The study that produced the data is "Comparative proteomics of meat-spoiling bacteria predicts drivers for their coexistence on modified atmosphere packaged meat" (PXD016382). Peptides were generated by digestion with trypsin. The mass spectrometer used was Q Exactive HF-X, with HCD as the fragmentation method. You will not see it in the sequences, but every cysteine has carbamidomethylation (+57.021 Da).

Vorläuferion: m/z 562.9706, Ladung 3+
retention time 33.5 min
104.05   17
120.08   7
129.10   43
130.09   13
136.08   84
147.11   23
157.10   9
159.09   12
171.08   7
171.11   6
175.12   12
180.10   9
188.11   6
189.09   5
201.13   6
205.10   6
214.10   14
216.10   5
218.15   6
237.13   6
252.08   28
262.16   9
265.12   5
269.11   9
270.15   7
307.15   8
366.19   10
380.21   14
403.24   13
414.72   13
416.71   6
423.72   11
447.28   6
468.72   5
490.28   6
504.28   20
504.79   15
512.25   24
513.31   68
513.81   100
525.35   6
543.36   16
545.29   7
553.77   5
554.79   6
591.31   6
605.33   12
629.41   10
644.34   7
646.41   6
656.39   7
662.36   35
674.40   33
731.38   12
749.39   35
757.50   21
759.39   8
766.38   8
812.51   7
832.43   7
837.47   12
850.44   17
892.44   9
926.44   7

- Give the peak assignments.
  147.11 (y_1+ +K); 218.15 (y_2+ +A); 403.24 (y_4+ +GQ); 504.28 (y_5+ +T); 605.33 (y_6+ +T); 662.36 (y_7+ +G); 749.39 (y_8+ +S); 850.44 (y_9+ +T); 543.36 (b_5+); 674.40 (b_6+ +M); 837.47 (b_7+ +Y); 129.10 (y_1-H2O+); 130.09 (y_1-NH3+); 201.13 (y_2-NH3+); 644.34 (y_7-H2O+); 731.38 (y_8-H2O+); 366.19 (y_8-H2O++); 832.43 (y_9-H2O+); 525.35 (b_5-H2O+); 656.39 (b_6-H2O+); 171.08 (TS-H2O internal); 189.09 (TS internal); 237.13 (YT-CO internal); 265.12 (YT internal); 104.05 (immonium M); 136.08 (immonium Y)

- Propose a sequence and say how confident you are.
  KVTTIMYTSGTTGQAK
Probability: 99%
Other contenders: none

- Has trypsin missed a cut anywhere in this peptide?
  1, C-terminal to K1.

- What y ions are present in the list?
  y1, y2, y4, y5, y6, y7, y8 and y9.